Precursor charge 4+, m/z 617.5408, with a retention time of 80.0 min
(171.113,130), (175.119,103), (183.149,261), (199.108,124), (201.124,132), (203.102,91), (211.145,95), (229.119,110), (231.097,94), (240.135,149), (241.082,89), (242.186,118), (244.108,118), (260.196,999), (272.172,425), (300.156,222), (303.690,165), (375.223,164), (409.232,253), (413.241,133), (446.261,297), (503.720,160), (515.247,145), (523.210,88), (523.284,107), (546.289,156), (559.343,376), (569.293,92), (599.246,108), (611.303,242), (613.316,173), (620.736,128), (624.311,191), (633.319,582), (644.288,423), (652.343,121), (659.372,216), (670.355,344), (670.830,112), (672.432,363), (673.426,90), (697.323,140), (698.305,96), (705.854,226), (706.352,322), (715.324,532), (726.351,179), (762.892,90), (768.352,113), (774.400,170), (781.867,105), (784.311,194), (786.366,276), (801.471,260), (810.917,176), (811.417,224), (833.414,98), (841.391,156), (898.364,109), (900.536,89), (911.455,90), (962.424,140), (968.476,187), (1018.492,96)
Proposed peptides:
#1 KQEEEAATEADPTEVELLADIK with a calcium ion in place of two protons (+37.947 Da) (unlocalised) [probable, 90%]
Protein: Large-conductance mechanosensitive channel (mscL, A0AAX1K4D4); Protein positions: 99-120; Protein's organism: Streptococcus mutans; Measured neutral mass: 2466.134 Da
Ions assigned:
- 260.196: y2+
- 633.319: y11++
- 715.324: b6+
- 644.288: b5+
- 559.343: y5+
- 672.432: y6+
- 446.261: y4+
- 786.366: b7+
- 801.471: y7+
- 300.156: int. LAD
- 784.311: b14++
- 624.311: y11-H2O++
- 726.351: y13++
- 375.223: y3+
- 841.391: y15++
- 240.135: b2-NH3+
- 515.247: b4+
- 697.323: b6-H2O+
- 413.241: int. LLAD
- 201.124: int. VE-CO
- 171.113: int. PT-CO
- 199.108: int. PT
- 242.186: y2-H2O+
- 768.352: b7-H2O+
- 229.119: int. VE
- 898.364: b16++
- 781.867: y14-H2O++
- 698.305: b6-NH3+
- 231.097: int. TE
- 203.102: int. TE-CO
- 900.536: y8+

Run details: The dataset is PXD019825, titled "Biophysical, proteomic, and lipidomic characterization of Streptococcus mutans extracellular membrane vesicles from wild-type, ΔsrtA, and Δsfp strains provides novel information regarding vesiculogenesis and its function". The sample under study is from Streptococcus mutans serotype C. Sample conditions: material: cytoplasmic membrane; medium: Terleckyj defined medium; genotype: wild type. Digestion: trypsin. Mass spectrometer: Q Exactive HF.